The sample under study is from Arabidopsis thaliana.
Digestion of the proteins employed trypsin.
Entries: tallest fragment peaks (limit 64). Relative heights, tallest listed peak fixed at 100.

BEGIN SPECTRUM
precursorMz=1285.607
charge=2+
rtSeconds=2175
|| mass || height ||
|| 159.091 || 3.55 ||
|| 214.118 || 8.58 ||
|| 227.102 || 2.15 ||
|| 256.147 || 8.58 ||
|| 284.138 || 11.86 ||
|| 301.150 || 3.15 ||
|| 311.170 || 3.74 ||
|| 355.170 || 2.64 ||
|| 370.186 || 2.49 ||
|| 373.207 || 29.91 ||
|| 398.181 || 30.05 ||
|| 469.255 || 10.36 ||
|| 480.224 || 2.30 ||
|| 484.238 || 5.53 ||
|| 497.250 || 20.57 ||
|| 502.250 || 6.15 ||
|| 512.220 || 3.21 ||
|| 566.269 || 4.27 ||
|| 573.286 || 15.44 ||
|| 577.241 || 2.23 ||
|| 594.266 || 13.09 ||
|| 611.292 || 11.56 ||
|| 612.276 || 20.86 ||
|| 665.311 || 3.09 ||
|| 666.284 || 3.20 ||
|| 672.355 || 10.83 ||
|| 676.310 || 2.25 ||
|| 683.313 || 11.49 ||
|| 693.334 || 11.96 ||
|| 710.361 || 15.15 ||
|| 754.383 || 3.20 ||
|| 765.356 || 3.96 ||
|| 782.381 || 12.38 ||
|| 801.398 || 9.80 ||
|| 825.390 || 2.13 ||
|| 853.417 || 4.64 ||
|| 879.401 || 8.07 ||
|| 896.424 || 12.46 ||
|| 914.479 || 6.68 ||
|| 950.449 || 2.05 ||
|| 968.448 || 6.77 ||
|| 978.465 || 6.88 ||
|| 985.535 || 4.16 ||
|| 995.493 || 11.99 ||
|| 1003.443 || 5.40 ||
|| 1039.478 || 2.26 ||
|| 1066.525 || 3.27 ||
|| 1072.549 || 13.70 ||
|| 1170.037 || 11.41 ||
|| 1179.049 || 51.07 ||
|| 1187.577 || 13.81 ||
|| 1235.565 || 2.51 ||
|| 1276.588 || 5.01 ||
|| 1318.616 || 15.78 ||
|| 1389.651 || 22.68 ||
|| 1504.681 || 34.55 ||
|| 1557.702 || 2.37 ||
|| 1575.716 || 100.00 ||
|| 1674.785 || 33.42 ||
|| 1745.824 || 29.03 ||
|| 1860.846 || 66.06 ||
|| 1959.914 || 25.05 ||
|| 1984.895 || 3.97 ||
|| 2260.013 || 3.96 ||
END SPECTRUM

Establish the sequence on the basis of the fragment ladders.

The 2+ precursor at m/z 1285.607 corresponds to a neutral mass of 2569.199 Da.

y ions in order from the C-terminus, measured from water plus a proton (19.018):
y? 373.207: +354.189 = a gap that this step does not resolve
y? 502.250: +129.043 = E
y? 573.286: +71.036 = A
y? 672.355: +99.069 = V
y? 801.398: +129.043 = E
y? 914.479: +113.081 = L/I
y? 1072.549: +158.070 = a gap that fits A + S, or G + T (order open)
y? 1187.577: +115.028 = D
y? 1318.616: +131.039 = M
y? 1389.651: +71.035 = A
y? 1504.681: +115.030 = D
y? 1575.716: +71.035 = A
y? 1674.785: +99.069 = V
y? 1745.824: +71.039 = A
y? 1860.846: +115.022 = D
y? 1959.914: +99.068 = V
Intact peptide (MH+) less the final y ion: 610.29 = a gap that this step does not resolve

b ions read from the N-terminal end; the starting point is a proton (1.007):
b2 214.118: +213.111 = a gap that fits G + R, or N + V (order open)
b3 311.170: +97.052 = P
b4 497.250: +186.080 = W
b5 611.292: +114.042 = N
b6 710.361: +99.069 = V
b7 825.390: +115.029 = D
b8 896.424: +71.034 = A
b9 995.493: +99.069 = V
b10 1066.525: +71.032 = A

These singly charged ions give only part of the sequence: [gap 213.111]PWNVDAVADAMD[gap 158.070]LEVAE[gap 354.189]. L is written for L/I.

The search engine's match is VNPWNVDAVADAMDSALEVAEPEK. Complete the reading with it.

213.111: VN, 213.111 by calculation
158.070: SA, 158.069 by calculation
354.189: PEK, 354.190 by calculation
Total: 2569.201 Da calculated, 2569.199 Da from the precursor.

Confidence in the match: 98%
Peaks accounted for: {"159.09": "W immonium", "214.12": "b2", "227.10": "int. EP", "284.14": "int. PW", "311.17": "b3", "373.21": "y3", "398.18": "int. NPW", "469.26": "a4", "480.22": "b4-NH3", "484.24": "y4-H2O", "497.25": "b4", "502.25": "y4", "512.22": "int. NPWN", "573.29": "y5", "594.27": "b5-NH3", "611.29": "b5", "612.28": "int. PWNVD", "672.36": "y6", "683.31": "int. PWNVDA", "693.33": "b6-NH3", "710.36": "b6", "801.40": "y7", "825.39": "b7", "879.40": "b8-NH3", "896.42": "b8", "914.48": "y8", "978.47": "b9-NH3", "995.49": "b9", "1066.53": "b10", "1072.55": "y10", "1170.04": "y22-H2O^2", "1179.05": "y22^2", "1187.58": "y11", "1235.57": "b12-NH3", "1276.59": "p-H2O^2", "1318.62": "y12", "1389.65": "y13", "1504.68": "y14", "1557.70": "y15-H2O", "1575.72": "y15", "1674.79": "y16", "1745.82": "y17", "1860.85": "y18", "1959.91": "y19"}